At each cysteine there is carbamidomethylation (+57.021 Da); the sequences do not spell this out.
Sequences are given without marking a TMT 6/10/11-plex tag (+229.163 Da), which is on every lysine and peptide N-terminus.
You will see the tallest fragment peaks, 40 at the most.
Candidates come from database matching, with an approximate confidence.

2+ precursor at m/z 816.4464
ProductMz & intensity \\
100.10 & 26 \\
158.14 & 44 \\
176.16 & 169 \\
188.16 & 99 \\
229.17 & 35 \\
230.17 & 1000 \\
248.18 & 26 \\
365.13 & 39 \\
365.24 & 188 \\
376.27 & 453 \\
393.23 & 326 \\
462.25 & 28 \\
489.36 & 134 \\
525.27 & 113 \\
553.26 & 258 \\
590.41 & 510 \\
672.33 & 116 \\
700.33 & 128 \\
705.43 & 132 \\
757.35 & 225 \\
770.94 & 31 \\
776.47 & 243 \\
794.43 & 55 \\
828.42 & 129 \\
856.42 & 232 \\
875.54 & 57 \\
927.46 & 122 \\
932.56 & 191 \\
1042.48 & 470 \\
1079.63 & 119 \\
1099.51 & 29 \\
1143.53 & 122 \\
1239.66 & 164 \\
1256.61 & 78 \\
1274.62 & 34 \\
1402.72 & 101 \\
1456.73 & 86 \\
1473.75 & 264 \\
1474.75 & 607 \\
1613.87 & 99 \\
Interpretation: YCFGVADTLK (confidence 0.99)
Mods: only the fixed ones | Elemental formula: C69[13C]8H120N14[15N]2O20S | Calculated mass: 1630.8795 Da | Share of listed intensity explained: 76% | Taxon: Nematostella vectensis | Order taken from the database: none
Assigned peaks: 230.17 (tag ion); 365.13 (internal CFG); 365.24 (a1); 376.27 (y1); 393.23 (b1); 489.36 (y2); 525.27 (a2); 553.26 (b2); 590.41 (y3); 672.33 (a3); 700.33 (b3); 705.43 (y4); 757.35 (b4); 776.47 (y5); 828.42 (a5); 856.42 (b5); 875.54 (y6); 927.46 (b6); 932.56 (y7); 1042.48 (b7); 1079.63 (y8); 1143.53 (b8); 1239.66 (y9); 1256.61 (b9)

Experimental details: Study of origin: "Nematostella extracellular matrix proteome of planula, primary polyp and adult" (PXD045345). The origin of the sample is Nematostella vectensis. Sample conditions: material: decellularized mesoglea (extracellular matrix). The enzyme used for digestion was trypsin. These spectra were measured on Q Exactive.